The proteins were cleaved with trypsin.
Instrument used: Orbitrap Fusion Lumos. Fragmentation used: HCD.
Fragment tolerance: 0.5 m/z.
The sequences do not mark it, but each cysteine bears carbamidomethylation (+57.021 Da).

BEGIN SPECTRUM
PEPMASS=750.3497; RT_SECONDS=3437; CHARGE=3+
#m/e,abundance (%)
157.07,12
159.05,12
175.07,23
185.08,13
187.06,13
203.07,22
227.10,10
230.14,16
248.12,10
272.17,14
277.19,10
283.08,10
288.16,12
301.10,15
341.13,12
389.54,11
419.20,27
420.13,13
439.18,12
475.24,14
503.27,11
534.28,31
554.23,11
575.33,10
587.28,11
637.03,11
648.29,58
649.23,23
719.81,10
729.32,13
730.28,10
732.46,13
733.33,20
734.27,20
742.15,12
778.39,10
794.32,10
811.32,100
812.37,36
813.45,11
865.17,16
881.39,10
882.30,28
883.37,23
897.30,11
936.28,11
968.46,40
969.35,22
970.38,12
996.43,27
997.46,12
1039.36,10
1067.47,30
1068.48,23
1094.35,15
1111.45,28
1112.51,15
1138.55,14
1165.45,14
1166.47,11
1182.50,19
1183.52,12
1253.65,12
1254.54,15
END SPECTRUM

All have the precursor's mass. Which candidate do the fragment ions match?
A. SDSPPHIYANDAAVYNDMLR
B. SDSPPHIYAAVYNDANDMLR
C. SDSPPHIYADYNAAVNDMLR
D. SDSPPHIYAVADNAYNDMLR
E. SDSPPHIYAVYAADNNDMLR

The answer is D.

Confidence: 0.99
Peaks accounted for:
* 157.07 = y1-H2O
* 175.07 = y1
* 203.07 = b2
* 288.16 = y2
* 419.20 = y3
* 534.28 = y4
* 648.29 = y5
* 649.23 = y5 iso1
* 719.81 = b14++
* 734.27 = b7
* 794.32 = y6-NH3
* 811.32 = y6
* 812.37 = y6 iso1
* 882.30 = y7
* 897.30 = b8
* 968.46 = b9
* 969.35 = b9 iso1
* 996.43 = y8
* 997.46 = y8 iso1
* 1067.47 = b10
* 1068.48 = b10 iso1
* 1111.45 = y9
* 1112.51 = y9 iso1
* 1138.55 = b11
* 1165.45 = y10-NH3
* 1166.47 = y10-NH3 iso1
* 1182.50 = y10
* 1183.52 = y10 iso1
* 1253.65 = b12